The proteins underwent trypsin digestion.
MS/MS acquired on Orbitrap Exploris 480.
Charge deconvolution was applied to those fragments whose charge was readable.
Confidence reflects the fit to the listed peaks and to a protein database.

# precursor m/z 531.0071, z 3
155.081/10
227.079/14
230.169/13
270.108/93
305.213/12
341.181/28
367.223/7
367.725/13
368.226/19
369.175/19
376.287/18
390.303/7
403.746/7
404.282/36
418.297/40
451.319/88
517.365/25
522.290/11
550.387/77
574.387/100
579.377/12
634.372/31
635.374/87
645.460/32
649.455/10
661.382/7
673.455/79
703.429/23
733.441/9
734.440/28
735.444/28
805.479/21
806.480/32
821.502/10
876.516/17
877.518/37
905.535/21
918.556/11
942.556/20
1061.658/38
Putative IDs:
- [TMTpro]-VIGVPGDVVK[TMTpro] | 99%
Modifications: a TMTpro tag on the N-terminus and a TMTpro tag on K10
Molecular formula: C61[13C]14H129N13[15N]4O19
Precursor error: -0.4 ppm
Intensity explained: 53%
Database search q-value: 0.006
Precursor neutral mass: 1589.999 Da
Stretches of unproven order: G6-D7
Interpreted peaks: internal PGD (270.108) | cleaved tag (305.213) | internal VPGD (369.175) | a1+ (376.287) | b1+ (404.282) | y1+ (451.319) | b2+ (517.365) | y2+ (550.387) | b3+ (574.387) | a4+ (645.460) | y3+ (649.455) | b4+ (673.455) | y5+ (821.502) | y6+ (918.556) | b7+ (942.556)